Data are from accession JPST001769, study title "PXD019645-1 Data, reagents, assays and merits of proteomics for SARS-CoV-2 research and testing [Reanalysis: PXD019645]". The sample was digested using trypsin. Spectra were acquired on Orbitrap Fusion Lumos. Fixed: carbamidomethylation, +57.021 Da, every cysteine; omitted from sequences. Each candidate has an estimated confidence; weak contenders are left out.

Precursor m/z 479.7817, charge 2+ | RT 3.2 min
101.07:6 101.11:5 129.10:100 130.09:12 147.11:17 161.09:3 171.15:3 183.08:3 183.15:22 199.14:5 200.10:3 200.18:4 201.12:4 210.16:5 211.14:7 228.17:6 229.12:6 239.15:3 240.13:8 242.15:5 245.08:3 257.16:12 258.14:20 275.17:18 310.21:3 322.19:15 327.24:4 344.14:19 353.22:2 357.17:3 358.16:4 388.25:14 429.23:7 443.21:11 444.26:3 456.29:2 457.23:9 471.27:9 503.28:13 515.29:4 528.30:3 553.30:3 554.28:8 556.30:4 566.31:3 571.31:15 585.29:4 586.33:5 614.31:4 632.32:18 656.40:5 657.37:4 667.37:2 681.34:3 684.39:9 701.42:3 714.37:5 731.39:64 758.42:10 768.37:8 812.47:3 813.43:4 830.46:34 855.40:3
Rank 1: KVVELNEK
Estimated probability: 99%
Modified residues: none | Chemical formula: C42H75N11O14 | Error: -0.7 ppm | Explained intensity: 54% | Bonds covered: 5 of 7 | Precursor neutral mass: 957.549 Da
Fragment annotation: [(147.11, "y1"), (503.28, "y4"), (632.32, "y5"), (731.39, "y6"), (830.46, "y7"), (228.17, "b2"), (327.24, "b3"), (129.10, "y1-H2O"), (130.09, "y1-NH3"), (258.14, "y2-H2O"), (614.31, "y5-H2O"), (714.37, "y6-NH3"), (813.43, "y7-NH3"), (210.16, "b2-H2O"), (211.14, "b2-NH3"), (310.21, "b3-NH3"), (101.11, "a1"), (200.18, "a2"), (471.27, "precursor-NH3++"), (357.17, "int ELN")]